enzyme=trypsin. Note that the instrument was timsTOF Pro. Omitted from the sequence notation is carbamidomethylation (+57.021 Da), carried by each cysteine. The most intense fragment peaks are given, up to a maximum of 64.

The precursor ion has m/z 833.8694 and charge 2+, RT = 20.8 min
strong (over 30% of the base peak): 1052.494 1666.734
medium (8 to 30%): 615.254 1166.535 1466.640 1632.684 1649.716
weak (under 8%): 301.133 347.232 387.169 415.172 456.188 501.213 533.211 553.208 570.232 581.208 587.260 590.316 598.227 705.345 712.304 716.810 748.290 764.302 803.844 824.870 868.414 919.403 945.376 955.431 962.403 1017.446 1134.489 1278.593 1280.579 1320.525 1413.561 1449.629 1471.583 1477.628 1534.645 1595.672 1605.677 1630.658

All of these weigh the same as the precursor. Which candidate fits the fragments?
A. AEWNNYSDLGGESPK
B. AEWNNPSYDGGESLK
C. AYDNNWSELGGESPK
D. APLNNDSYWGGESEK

Candidate B. Matched b and y ion counts: 8 for A, 16 for B, 3 for C and 2 for D.

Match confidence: confident
Assigned peaks:
- 347.232: y3
- 590.316: y6
- 705.345: y7
- 868.414: y8
- 955.431: y9
- 1052.494: y10
- 1166.535: y11
- 1280.579: y12
- 1466.640: y13
- 1595.672: y14
- 387.169: b3
- 501.213: b4
- 615.254: b5
- 712.304: b6
- 962.403: b8
- 1320.525: b12
- 1449.629: y13-NH3
- 598.227: b5-NH3
- 945.376: b8-NH3
- 587.260: a5
- 824.870: precursor-H2O 2+
- 1666.734: precursor
- 301.133: internal WN
- 415.172: internal WNN